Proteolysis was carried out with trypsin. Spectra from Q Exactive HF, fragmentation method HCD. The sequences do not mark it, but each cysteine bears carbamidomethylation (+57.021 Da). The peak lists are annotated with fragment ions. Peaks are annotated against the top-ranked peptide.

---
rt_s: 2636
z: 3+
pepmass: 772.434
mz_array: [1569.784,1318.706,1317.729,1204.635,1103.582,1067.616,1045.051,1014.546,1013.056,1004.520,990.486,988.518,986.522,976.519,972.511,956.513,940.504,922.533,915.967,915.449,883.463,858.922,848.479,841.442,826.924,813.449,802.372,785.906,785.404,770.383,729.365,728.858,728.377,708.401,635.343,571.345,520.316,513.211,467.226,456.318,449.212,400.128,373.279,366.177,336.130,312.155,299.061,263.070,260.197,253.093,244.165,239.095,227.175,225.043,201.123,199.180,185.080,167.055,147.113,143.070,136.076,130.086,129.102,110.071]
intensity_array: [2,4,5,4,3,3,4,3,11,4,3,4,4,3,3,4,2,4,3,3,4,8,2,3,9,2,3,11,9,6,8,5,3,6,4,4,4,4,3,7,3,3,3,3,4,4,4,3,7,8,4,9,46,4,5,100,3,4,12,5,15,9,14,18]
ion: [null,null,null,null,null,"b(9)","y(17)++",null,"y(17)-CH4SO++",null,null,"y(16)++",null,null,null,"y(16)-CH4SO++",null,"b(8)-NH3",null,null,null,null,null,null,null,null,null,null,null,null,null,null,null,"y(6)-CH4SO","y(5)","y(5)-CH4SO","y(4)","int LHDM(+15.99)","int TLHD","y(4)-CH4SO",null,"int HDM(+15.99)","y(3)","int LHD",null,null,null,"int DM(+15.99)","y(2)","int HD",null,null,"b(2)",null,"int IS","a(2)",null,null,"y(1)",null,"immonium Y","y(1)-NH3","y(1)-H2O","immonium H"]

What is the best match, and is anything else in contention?
LIISELRNQYVTLHDM(+15.99)ILK
Probability correct: 99%
Runners-up: n/a

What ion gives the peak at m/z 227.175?
The identity of the m/z 227.175 peak is b(2): the first 2 residues (LI), charge 1+.

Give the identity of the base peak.
m/z 199.180 is due to a(2), that is, the first 2 residues (LI), charge 1+, minus CO.

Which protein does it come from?
Proteasome activator complex subunit 3 (Psme3, P61290), residues 219 to 237.